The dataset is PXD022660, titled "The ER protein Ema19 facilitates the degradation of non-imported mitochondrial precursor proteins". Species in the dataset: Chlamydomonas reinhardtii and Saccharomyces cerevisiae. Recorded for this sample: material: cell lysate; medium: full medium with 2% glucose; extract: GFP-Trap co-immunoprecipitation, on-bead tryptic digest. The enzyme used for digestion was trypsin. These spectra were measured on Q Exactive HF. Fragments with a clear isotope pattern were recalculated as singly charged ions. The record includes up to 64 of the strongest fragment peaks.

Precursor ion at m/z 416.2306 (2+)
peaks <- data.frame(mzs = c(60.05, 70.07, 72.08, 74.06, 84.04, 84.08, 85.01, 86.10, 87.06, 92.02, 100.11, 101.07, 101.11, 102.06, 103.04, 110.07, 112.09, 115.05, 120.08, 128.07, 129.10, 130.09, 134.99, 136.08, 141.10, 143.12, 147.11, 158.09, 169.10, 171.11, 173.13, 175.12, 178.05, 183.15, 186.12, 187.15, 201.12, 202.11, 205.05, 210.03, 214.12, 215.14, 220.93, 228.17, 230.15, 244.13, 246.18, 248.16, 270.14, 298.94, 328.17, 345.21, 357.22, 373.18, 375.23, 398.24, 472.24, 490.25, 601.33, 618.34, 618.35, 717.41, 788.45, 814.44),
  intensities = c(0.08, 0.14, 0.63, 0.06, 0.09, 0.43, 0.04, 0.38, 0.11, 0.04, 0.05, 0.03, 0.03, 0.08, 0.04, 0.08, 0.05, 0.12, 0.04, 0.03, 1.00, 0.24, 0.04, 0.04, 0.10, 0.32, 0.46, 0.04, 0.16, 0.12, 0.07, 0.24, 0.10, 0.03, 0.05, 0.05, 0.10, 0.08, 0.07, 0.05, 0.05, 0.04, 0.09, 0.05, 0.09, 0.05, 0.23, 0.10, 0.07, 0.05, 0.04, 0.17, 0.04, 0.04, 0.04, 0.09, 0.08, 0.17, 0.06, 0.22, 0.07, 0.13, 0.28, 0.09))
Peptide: [+43.0058]-AVKDEVK [highly likely, 90%]
Modifications: carbamylation on the N-terminus
Formula: C35H62N10O13
Calculated monoisotopic mass: 830.4498 Da
Error: -3.8 ppm
Cleavages seen: 6 of 6
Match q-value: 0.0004
Protein match: Alanine--tRNA ligase, mitochondrial (ALA1, P40825)
Residues: 841-847
Organism: Saccharomyces cerevisiae
What each peak is:
- imm. V, 72.08
- imm. E-H2O, 84.04
- imm. K-NH3, 84.08
- a1, 87.06
- imm. K, 101.11
- imm. E, 102.06
- b1, 115.05
- y1-H2O, 129.10
- y1-NH3, 130.09
- y1, 147.11
- a2, 186.12
- b2, 214.12
- y2-H2O, 228.17
- y2, 246.18
- y3-H2O, 357.22
- int. KDE, 373.18
- y3, 375.23
- y4-H2O, 472.24
- y4, 490.25
- y5-NH3, 601.33
- y5, 618.34
- y6, 717.41